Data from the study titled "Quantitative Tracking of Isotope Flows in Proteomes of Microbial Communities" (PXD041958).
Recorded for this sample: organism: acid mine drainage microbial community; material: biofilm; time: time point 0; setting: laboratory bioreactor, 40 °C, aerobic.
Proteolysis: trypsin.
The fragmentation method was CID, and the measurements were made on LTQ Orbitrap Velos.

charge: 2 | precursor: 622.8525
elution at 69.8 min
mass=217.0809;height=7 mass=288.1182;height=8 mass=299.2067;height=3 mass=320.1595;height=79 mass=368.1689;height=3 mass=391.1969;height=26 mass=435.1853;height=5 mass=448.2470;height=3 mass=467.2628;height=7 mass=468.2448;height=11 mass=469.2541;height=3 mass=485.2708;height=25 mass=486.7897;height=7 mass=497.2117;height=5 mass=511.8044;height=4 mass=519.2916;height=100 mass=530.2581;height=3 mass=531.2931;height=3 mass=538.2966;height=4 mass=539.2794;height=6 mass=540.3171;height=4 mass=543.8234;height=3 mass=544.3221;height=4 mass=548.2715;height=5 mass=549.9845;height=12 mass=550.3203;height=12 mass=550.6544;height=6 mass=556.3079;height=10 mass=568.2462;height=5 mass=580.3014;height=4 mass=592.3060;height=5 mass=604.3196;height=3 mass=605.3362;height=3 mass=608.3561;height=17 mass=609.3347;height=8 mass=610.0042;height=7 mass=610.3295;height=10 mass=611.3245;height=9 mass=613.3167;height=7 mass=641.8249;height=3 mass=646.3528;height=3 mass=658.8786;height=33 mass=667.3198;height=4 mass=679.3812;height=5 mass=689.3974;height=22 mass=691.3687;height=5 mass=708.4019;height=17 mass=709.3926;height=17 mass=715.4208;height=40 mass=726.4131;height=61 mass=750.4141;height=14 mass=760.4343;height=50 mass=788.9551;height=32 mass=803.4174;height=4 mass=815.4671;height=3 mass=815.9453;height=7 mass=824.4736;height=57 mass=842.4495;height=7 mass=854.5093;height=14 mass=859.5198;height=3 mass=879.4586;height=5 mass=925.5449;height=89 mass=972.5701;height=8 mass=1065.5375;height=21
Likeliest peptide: GTLNVAAVKAPGF
Match confidence: 0.99
Modified residues: none
Chemical formula: C57H93N15O16
Precursor error: -1.6 ppm
Explained intensity: 58%
Neutral mass: 1243.690 Da
Specificity: one end was not made by the enzyme
Order taken from the database: G1-T2, L3-V5, A7-V8
Peak annotations: 320.16 is y3 | 391.20 is y4 | 519.29 is y5 | 689.40 is y7 | 760.43 is y8 | 543.82 is y11 2+ | 485.27 is b5 | 556.31 is b6 | 726.41 is b8 | 854.51 is b9 | 925.54 is b10 | 511.80 is b11 2+ | 540.32 is b12 2+ | 467.26 is b5-H2O | 468.24 is b5-NH3 | 538.30 is b6-H2O | 539.28 is b6-NH3 | 609.33 is b7-H2O | 708.40 is b8-H2O | 709.39 is b8-NH3 | 299.21 is internal AVK